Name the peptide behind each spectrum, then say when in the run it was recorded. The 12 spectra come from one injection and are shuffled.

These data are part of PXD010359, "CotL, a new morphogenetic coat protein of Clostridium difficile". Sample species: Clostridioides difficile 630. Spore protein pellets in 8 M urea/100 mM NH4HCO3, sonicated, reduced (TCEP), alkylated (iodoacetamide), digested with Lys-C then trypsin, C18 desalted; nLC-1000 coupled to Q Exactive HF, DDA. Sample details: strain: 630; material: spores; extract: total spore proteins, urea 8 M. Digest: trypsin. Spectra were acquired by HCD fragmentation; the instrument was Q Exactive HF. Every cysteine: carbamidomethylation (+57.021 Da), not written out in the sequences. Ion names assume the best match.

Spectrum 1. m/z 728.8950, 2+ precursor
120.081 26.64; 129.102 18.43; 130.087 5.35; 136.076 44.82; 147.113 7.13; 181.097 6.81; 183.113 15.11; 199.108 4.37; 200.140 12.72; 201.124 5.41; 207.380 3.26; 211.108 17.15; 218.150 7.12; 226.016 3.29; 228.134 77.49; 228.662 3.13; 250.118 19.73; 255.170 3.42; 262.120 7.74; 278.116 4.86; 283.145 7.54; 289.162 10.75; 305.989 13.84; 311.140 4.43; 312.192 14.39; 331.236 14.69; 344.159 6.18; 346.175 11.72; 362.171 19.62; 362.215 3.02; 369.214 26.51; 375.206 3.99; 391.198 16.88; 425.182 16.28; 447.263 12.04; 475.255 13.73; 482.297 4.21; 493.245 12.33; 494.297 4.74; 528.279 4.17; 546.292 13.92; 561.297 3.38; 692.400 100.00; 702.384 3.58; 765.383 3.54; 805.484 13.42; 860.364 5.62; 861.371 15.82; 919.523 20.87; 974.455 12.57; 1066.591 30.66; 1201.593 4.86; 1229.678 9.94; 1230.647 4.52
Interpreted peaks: 147.113 = y1+ +K, 218.150 = y2+ +A, 331.236 = y3+ +L, 494.297 = y4+ +Y, 692.400 = y6+ +PT, 805.484 = y7+ +I, 919.523 = y8+ +N, 1066.591 = y9+ +F, 228.134 = b2+ +IN, 391.198 = b3+ +Y, 765.383 = b6+ +FNI, 129.102 = y1-H2O+, 130.087 = y1-NH3+, 201.124 = y2-NH3+, 211.108 = b2-NH3+, 200.140 = a2+, 181.097 = int PT-H2O, 199.108 = int PT, 250.118 = int NY-CO, 262.120 = int FN, 278.116 = int NY, 283.145 = int YF-CO, 311.140 = int YF, 312.192 = int IPT, 344.159 = int PTY-H2O, 362.171 = int PTY, 375.206 = int FNI, 425.182 = int NYF, 475.255 = int IPTY, 546.292 = int PTYLA, 120.081 = imm(F), 136.076 = imm(Y)
Top hit: INYFNIPTYLAK
Estimated confidence: near certain, 99%
RT (min): 87.5

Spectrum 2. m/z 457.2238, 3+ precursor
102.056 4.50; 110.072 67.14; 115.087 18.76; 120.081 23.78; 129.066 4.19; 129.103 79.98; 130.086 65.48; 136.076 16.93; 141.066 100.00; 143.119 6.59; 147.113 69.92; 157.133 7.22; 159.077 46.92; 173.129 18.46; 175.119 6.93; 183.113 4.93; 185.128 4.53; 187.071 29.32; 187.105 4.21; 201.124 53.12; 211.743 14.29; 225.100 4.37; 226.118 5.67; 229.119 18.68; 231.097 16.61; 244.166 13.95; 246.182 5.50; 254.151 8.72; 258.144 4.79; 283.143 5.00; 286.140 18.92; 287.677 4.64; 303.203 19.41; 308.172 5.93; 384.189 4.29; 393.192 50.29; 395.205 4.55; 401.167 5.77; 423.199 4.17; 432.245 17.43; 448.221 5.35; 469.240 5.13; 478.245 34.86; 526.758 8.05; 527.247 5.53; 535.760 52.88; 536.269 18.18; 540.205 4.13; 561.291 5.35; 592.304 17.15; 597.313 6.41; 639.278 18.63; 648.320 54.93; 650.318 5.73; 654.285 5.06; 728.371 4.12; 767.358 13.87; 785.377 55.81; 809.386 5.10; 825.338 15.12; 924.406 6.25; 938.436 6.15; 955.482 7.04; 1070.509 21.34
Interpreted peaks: 147.113 = y1+ +K, 246.182 = y2+ +V, 303.203 = y3+ +G, 432.245 = y4+ +E, 561.291 = y5+ +E, 648.320 = y6+ +S, 785.377 = y7+ +H, 393.192 = y7++, 955.482 = y9+ +GL, 478.245 = y9++, 1070.509 = y10+ +D, 535.760 = y10++, 592.304 = y11++ +I, 395.205 = y11+++, 187.071 = b2+ +AD, 809.386 = b8+, 938.436 = b9+ +E, 129.103 = y1-H2O+, 130.086 = y1-NH3+, 767.358 = y7-H2O+, 384.189 = y7-H2O++, 469.240 = y9-H2O++, 526.758 = y10-H2O++, 527.247 = y10-NH3++, 159.077 = a2+, 201.124 = int DI-CO, 225.100 = int HS, 229.119 = int DI, 286.140 = int IDG, 308.172 = int GLH, 401.167 = int DIDG, 423.199 = int DGLH, 102.056 = imm(E), 110.072 = imm(H)
Top hit: ADIDGLHSEEGVK
Estimated confidence: near certain, 99%
RT (min): 30.1

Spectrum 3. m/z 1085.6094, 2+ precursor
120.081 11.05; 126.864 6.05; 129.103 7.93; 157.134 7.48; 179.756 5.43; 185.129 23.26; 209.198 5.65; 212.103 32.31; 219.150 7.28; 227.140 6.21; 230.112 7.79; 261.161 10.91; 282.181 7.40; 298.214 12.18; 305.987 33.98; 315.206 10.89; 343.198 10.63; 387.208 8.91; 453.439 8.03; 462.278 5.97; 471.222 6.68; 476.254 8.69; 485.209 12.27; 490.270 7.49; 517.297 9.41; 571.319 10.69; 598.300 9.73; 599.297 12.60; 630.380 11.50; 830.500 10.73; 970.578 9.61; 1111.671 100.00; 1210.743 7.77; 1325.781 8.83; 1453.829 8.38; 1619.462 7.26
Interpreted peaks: 517.297 = y4+, 630.380 = y5+ +I, 830.500 = y7+ +SI, 1111.671 = y10+ +PAI, 1210.743 = y11+ +V, 1325.781 = y12+ +D, 1453.829 = y13+ +Q, 230.112 = b3+ +ASA, 343.198 = b4+ +I, 490.270 = b5+ +F, 129.103 = y1-H2O+, 212.103 = b3-H2O+, 571.319 = b6-H2O+, 315.206 = a4+, 157.134 = int AI-CO, 185.129 = int AI, 261.161 = int IF, 282.181 = int PAI, 471.222 = int VQQD, 120.081 = imm(F)
Top hit: ASAIFVQQDVPAISIIQELK
Estimated confidence: near certain, 99%
RT (min): 99.5

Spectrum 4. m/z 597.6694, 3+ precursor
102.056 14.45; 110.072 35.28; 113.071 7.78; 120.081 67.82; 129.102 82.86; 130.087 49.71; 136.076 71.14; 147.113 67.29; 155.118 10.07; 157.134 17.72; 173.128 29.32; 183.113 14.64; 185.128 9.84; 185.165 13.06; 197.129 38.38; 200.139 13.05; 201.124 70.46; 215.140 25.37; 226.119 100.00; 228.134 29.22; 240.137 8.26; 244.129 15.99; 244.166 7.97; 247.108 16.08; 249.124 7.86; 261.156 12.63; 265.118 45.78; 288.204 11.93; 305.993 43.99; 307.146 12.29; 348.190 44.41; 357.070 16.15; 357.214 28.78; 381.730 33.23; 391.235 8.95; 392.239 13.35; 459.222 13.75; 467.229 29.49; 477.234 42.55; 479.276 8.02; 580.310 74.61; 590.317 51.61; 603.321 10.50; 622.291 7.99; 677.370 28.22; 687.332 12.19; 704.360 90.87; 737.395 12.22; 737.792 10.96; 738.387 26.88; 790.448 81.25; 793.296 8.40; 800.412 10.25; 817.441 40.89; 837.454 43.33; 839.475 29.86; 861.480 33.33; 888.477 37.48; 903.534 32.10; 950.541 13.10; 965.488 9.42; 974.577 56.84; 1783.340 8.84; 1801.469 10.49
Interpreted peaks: 147.113 = y1+ +K, 261.156 = y2+ +N, 348.190 = y3+ +S, 477.234 = y4+ +E, 590.317 = y5+ +I, 704.360 = y6+ +N, 817.441 = y7+ +L, 888.477 = y8+ +A, 839.475 = y15++, 201.124 = b2+ +IS, 580.310 = b5+ +LHE, 677.370 = b6+ +P, 790.448 = b7+ +L, 903.534 = b8+ +L, 974.577 = b9+ +A, 129.102 = y1-H2O+, 130.087 = y1-NH3+, 244.129 = y2-NH3+, 459.222 = y4-H2O+, 687.332 = y6-NH3+, 800.412 = y7-NH3+, 183.113 = b2-H2O+, 173.128 = a2+, 157.134 = int LA-CO, 185.128 = int LA, 200.139 = int LN-CO, 228.134 = int LN, 467.229 = int SLHE, 102.056 = imm(E), 110.072 = imm(H)
Top hit: ISLHEPLLALNIESNK
Estimated confidence: near certain, 99%
RT (min): 79.2

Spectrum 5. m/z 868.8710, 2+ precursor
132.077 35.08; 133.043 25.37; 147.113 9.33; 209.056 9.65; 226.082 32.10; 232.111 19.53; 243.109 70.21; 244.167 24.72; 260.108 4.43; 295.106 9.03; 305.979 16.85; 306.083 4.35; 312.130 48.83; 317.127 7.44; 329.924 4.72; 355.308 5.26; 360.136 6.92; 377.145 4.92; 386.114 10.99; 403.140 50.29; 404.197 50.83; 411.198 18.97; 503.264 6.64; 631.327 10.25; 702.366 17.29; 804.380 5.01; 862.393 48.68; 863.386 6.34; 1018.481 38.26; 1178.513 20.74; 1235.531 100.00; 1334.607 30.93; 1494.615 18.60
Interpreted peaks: 147.113 = y1+ +K, 244.167 = y2+ +P, 404.197 = y3+ +C, 503.264 = y4+ +V, 631.327 = y5+ +Q, 702.366 = y6+ +A, 862.393 = y7+ +C, 1018.481 = y9+ +GV, 1178.513 = y10+ +C, 1235.531 = y11+ +G, 1334.607 = y12+ +V, 1494.615 = y13+ +C, 243.109 = b2+ +NQ, 403.140 = b3+ +C, 226.082 = b2-NH3+, 386.114 = b3-NH3+, 232.111 = int CV-CO, 260.108 = int CV, 317.127 = int CVG, 360.136 = int CAQ, 133.043 = imm(C(cam))
Top hit: NQCVGCGVCAQVCPK
Estimated confidence: near certain, 99%
RT (min): 35.1

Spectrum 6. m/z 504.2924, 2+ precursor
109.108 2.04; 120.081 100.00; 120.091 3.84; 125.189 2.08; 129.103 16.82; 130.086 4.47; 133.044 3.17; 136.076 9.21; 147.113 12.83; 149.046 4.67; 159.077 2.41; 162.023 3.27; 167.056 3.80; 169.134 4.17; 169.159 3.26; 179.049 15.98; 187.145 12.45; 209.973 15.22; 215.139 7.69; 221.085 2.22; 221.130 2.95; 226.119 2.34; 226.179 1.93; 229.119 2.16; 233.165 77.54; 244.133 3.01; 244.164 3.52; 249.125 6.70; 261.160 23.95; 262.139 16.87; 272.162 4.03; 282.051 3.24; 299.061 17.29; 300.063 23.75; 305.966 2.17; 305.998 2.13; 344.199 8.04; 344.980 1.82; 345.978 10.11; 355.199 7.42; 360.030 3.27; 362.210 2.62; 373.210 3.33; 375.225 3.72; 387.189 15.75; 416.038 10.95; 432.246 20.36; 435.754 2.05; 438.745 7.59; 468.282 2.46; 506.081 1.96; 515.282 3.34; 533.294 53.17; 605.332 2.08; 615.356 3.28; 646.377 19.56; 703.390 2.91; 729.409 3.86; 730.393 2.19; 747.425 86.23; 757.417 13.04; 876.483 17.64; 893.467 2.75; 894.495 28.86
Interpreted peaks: 147.113 = y1+ +K, 262.139 = y2+ +D, 375.225 = y3+ +L, 432.246 = y4+ +G, 533.294 = y5+ +T, 646.377 = y6+ +I, 747.425 = y7+ +T, 894.495 = y8+ +F, 261.160 = b2+ +IF, 362.210 = b3+ +T, 129.103 = y1-H2O+, 130.086 = y1-NH3+, 515.282 = y5-H2O+, 729.409 = y7-H2O+, 730.393 = y7-NH3+, 876.483 = y8-H2O+, 438.745 = y8-H2O++, 344.199 = b3-H2O+, 615.356 = b6-H2O+, 233.165 = a2+, 159.077 = int TG, 187.145 = int TI-CO, 215.139 = int TI, 221.130 = int FT-CO, 229.119 = int LD, 249.125 = int FT, 272.162 = int ITG, 373.210 = int TITG, 387.189 = int TGLD, 120.081 = imm(F)
Top hit: IFTITGLDK
Estimated confidence: near certain, 99%
RT (min): 67.2

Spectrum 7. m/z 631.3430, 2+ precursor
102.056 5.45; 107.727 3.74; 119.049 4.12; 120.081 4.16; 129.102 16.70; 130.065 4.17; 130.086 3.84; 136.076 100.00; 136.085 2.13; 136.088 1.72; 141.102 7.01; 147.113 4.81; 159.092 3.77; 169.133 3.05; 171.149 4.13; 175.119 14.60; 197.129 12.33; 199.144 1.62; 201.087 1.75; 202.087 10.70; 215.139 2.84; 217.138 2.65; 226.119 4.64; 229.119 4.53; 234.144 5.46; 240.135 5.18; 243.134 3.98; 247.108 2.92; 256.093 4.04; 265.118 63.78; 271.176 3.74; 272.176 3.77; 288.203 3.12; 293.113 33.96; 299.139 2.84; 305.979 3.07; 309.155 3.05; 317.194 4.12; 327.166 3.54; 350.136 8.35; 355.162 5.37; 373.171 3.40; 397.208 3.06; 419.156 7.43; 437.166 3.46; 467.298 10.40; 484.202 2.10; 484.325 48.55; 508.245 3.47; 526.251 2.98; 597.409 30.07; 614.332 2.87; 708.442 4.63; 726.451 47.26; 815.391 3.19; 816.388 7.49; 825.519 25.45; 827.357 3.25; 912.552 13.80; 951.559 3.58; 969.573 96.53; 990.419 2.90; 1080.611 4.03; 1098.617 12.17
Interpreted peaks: 175.119 = y1+ +R, 288.203 = y2+ +L, 484.325 = y4+ +PV, 597.409 = y5+ +I, 726.451 = y6+ +E, 825.519 = y7+ +V, 912.552 = y8+ +S, 969.573 = y9+ +G, 1098.617 = y10+ +E, 293.113 = b2+ +YE, 350.136 = b3+ +G, 437.166 = b4+ +S, 271.176 = y2-NH3+, 467.298 = y4-NH3+, 708.442 = y6-H2O+, 951.559 = y9-H2O+, 1080.611 = y10-H2O+, 419.156 = b4-H2O+, 265.118 = a2+, 169.133 = int PV-CO, 197.129 = int PV, 215.139 = int EI-CO, 229.119 = int VE, 243.134 = int EI, 373.171 = int EGSV, 102.056 = imm(E), 136.076 = imm(Y)
Top hit: YEGSVEIPVLR
Estimated confidence: near certain, 99%
RT (min): 70.9

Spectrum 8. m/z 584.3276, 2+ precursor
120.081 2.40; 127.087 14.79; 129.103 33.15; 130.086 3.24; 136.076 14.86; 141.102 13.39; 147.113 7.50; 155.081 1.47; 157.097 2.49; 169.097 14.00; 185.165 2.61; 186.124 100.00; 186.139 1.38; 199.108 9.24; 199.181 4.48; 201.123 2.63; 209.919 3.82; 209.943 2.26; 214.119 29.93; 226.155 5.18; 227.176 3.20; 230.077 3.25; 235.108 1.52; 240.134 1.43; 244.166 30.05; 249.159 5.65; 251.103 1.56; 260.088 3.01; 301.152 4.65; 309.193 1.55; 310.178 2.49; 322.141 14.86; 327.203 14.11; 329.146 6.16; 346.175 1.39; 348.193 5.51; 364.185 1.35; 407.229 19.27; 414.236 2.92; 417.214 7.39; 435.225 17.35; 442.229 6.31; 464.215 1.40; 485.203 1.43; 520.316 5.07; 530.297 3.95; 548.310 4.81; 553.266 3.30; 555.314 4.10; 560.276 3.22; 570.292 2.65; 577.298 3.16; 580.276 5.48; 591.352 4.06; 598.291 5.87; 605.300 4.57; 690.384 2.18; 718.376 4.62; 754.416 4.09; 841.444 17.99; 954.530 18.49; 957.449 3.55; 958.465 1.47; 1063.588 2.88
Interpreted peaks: 147.113 = y1+ +K, 244.166 = y2+ +P, 407.229 = y3+ +Y, 520.316 = y4+ +L, 591.352 = y5+ +A, 754.416 = y6+ +Y, 841.444 = y7+ +S, 954.530 = y8+ +I, 214.119 = b2+ +NV, 327.203 = b3+ +I, 414.236 = b4+ +S, 577.298 = b5+ +Y, 129.103 = y1-H2O+, 130.086 = y1-NH3+, 226.155 = y2-H2O+, 309.193 = b3-H2O+, 310.178 = b3-NH3+, 560.276 = b5-NH3+, 186.124 = a2+, 201.123 = int IS, 235.108 = int YA, 251.103 = int SY, 322.141 = int SYA, 346.175 = int ISY-H2O, 348.193 = int YAL, 364.185 = int ISY, 435.225 = int ISYA, 136.076 = imm(Y)
Top hit: NVISYALYPK
Estimated confidence: very likely, 90%
RT (min): 63.1

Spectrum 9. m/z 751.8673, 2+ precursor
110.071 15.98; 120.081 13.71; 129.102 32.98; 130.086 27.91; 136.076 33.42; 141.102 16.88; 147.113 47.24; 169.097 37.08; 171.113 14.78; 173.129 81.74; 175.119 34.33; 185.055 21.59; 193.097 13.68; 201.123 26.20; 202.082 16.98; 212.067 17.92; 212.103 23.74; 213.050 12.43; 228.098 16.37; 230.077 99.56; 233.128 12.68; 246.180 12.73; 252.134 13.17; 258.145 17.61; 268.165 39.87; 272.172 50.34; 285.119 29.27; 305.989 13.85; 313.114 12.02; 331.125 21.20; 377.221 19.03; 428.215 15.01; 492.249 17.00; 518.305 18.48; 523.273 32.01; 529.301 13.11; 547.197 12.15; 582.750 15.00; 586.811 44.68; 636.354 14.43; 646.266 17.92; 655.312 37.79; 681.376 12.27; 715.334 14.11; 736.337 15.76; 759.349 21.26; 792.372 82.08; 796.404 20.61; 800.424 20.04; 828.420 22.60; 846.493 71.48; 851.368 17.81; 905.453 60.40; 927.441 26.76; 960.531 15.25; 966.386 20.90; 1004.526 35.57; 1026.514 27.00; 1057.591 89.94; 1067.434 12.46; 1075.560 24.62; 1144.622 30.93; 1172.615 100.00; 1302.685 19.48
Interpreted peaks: 147.113 = y1+ +K, 246.180 = y2+ +V, 377.221 = y3+ +M, 492.249 = y4+ +D, 655.312 = y5+ +Y, 792.372 = y6+ +H, 905.453 = y7+ +I, 1004.526 = y8+ +V, 1075.560 = y9+ +A, 1172.615 = y10+ +P, 586.811 = y10++, 230.077 = b2+ +DN, 331.125 = b3+ +T, 129.102 = y1-H2O+, 130.086 = y1-NH3+, 212.067 = b2-H2O+, 213.050 = b2-NH3+, 313.114 = b3-H2O+, 202.082 = a2+, 141.102 = int PA-CO, 169.097 = int PA, 171.113 = int AV, 268.165 = int PAV, 518.305 = int PAVIH, 547.197 = int HYDM, 681.376 = int PAVIHY, 110.071 = imm(H), 136.076 = imm(Y)
Top hit: DNTPAVIHYDMVK
Estimated confidence: near certain, 99%
RT (min): 53.9

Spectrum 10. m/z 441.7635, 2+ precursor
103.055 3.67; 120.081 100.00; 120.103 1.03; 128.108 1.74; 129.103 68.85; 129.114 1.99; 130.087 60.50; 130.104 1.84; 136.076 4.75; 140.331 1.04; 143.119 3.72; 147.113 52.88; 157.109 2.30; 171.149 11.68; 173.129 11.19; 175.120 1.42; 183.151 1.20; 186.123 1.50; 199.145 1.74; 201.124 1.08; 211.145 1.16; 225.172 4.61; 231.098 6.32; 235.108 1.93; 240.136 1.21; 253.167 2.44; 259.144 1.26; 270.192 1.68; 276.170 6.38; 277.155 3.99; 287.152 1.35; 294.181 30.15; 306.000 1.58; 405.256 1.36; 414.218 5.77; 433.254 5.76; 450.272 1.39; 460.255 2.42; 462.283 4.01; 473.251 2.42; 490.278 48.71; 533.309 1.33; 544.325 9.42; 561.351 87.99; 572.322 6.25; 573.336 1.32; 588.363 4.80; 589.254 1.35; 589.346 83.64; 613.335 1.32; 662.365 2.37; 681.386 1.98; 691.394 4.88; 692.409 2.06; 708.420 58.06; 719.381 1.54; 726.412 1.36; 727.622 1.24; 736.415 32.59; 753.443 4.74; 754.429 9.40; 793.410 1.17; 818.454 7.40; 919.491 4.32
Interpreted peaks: 147.113 = y1+ +K, 294.181 = y2+ +F, 450.272 = y4+ +GV, 613.335 = y5+ +Y, 270.192 = b2+ +RL, 433.254 = b3+ +Y, 490.278 = b4+ +G, 589.346 = b5+ +V, 736.415 = b6+ +F, 129.103 = y1-H2O+, 130.087 = y1-NH3+, 276.170 = y2-H2O+, 277.155 = y2-NH3+, 253.167 = b2-NH3+, 473.251 = b4-NH3+, 572.322 = b5-NH3+, 719.381 = b6-NH3+, 129.114 = a1+, 462.283 = a4+, 561.351 = a5+, 708.420 = a6+, 120.081 = imm(F), 136.076 = imm(Y), 130.104 = y1-H2O+ isotope
Top hit: RLYGVFK
Estimated confidence: near certain, 99%
RT (min): 35.8

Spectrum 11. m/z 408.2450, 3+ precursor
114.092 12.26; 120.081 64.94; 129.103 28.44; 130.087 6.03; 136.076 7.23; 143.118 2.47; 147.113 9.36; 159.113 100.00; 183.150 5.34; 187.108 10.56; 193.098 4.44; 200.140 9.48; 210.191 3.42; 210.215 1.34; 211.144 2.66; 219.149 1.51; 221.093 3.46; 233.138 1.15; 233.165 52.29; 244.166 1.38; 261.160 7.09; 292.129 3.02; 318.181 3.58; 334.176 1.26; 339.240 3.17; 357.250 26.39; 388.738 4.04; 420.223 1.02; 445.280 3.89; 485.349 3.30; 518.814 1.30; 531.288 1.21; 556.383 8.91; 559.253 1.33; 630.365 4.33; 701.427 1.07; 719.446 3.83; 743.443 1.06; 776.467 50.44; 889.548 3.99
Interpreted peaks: 147.113 = y1+ +K, 357.250 = y3+ +PI, 485.349 = y4+ +K, 556.383 = y5+ +A, 719.446 = y6+ +Y, 776.467 = y7+ +G, 388.738 = y7++, 889.548 = y8+ +I, 445.280 = y8++, 518.814 = y9++ +F, 187.108 = b2+ +SV, 334.176 = b3+ +F, 129.103 = y1-H2O+, 130.087 = y1-NH3+, 339.240 = y3-H2O+, 159.113 = a2+, 183.150 = int PI-CO, 193.098 = int GY-CO, 200.140 = int AK, 211.144 = int PI, 221.093 = int GY, 233.165 = int FI-CO, 261.160 = int FI, 292.129 = int GYA, 318.181 = int FIG, 420.223 = int GYAK, 120.081 = imm(F), 136.076 = imm(Y)
Top hit: SVFIGYAKPIK
Estimated confidence: near certain, 99%
RT (min): 49.0

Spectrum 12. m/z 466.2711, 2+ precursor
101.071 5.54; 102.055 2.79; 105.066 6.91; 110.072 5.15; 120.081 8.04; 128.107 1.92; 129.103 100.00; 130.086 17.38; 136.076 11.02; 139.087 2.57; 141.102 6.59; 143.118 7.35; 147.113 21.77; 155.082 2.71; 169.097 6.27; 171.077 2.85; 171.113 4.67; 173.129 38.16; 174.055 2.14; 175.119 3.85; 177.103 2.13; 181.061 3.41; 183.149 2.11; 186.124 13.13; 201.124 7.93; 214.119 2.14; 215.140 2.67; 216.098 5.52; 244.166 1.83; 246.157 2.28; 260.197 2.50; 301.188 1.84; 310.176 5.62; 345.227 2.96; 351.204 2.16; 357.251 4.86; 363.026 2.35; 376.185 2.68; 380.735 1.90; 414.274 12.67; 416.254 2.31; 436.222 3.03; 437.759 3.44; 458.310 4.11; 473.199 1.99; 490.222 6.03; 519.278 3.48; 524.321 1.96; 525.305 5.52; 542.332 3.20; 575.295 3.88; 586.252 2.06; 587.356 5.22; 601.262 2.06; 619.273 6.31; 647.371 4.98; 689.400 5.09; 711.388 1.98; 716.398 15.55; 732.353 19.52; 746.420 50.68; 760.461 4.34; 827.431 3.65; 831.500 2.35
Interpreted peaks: 147.113 = y1+ +K, 260.197 = y2+ +I, 357.251 = y3+ +P, 414.274 = y4+ +G, 542.332 = y5+ +Q, 689.400 = y6+ +F, 746.420 = y7+ +G, 437.759 = y8++ +K, 186.124 = b2+ +GK, 575.295 = b6+, 129.103 = y1-H2O+, 130.086 = y1-NH3+, 525.305 = y5-NH3+, 169.097 = b2-NH3+, 101.071 = imm(Q), 120.081 = imm(F)
Top hit: GKGFQGPIK
Estimated confidence: near certain, 99%
RT (min): 22.1